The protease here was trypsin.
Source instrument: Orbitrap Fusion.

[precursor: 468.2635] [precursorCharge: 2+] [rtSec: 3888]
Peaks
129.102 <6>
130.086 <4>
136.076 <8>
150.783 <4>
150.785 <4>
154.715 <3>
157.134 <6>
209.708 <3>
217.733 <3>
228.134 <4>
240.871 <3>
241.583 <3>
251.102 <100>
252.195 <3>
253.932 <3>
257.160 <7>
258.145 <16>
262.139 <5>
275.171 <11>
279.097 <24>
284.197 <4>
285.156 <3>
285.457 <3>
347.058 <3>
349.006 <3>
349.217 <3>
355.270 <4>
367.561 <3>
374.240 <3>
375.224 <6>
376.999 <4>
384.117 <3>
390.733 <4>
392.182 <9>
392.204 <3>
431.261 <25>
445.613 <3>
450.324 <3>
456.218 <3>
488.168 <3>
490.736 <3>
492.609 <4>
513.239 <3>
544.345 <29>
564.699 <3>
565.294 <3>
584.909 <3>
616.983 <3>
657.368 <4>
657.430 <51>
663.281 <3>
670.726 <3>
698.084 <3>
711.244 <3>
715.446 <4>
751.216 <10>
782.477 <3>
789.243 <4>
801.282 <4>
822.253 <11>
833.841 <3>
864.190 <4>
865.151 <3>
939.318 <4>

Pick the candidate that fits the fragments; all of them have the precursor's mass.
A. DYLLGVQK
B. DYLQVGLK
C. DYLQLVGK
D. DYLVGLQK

It is A, DYLLGVQK.

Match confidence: 99%
Matched peaks: 251.102 is a2, 657.430 is y6, 544.345 is y5, 431.261 is y4, 279.097 is b2, 258.145 is y2-NH3, 275.171 is y2, 392.182 is b3, 136.076 is Imm-Y, 257.160 is y2-H2O, 129.102 is y1-H2O, 130.086 is y1-NH3, 284.197 is internal LLG, 228.134 is internal VQ, 374.240 is y3, 285.156 is internal GVQ